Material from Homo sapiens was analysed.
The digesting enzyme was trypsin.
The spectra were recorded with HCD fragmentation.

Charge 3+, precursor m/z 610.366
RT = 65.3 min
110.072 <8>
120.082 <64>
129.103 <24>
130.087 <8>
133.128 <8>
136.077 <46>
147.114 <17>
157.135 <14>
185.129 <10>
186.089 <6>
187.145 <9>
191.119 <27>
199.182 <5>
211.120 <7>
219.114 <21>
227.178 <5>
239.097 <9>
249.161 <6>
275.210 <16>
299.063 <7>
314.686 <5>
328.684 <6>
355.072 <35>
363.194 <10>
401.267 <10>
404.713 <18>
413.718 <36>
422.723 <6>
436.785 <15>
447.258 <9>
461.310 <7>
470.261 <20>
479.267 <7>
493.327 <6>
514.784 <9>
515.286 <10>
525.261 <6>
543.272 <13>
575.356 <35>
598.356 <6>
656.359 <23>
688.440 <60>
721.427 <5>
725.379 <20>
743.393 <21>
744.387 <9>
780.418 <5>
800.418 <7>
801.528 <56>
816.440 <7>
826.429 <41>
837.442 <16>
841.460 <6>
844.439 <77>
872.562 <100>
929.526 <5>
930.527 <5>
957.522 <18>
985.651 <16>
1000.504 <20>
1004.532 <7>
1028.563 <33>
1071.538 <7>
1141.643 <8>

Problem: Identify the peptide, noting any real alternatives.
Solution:
#1 ARPMSLSTIAILNSVKK - 99%

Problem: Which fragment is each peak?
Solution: 129.103: y1-H2O, 130.087: y1-NH3, 147.114: y1, 157.135: int. IA-CO, 185.129: int. IA, 199.182: int. IL-CO, 211.120: b2-NH3, 227.178: int. IL, 275.210: y2, 328.684: b6 2+, 363.194: b7-H2O 2+, 401.267: y7 2+, 413.718: b8-H2O 2+, 422.723: b8 2+, 436.785: y8 2+, 461.310: y4, 470.261: b9-H2O 2+, 479.267: b9 2+, 493.327: y9 2+, 514.784: b10 2+, 515.286: b10 2+ M+1, 525.261: b5-H2O, 543.272: b5, 575.356: y5, 656.359: b6, 688.440: y6, 725.379: b7-H2O, 743.393: b7, 801.528: y7, 816.440: a8, 826.429: b8-H2O, 844.439: b8, 872.562: y8, 929.526: a9, 930.527: a9 M+1, 957.522: b9, 985.651: y9, 1028.563: b10, 1141.643: b11

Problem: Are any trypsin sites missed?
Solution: Yes, 1: after K16.

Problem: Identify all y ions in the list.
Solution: y1, y2, y4, y5, y6, y7, y8 and y9.

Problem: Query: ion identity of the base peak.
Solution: m/z 872.562 = y8; the last 8 residues (AILNSVKK), charge 1+.

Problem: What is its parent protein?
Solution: Condensin-2 complex subunit D3 (NCAPD3, P42695), residues 1344 to 1360.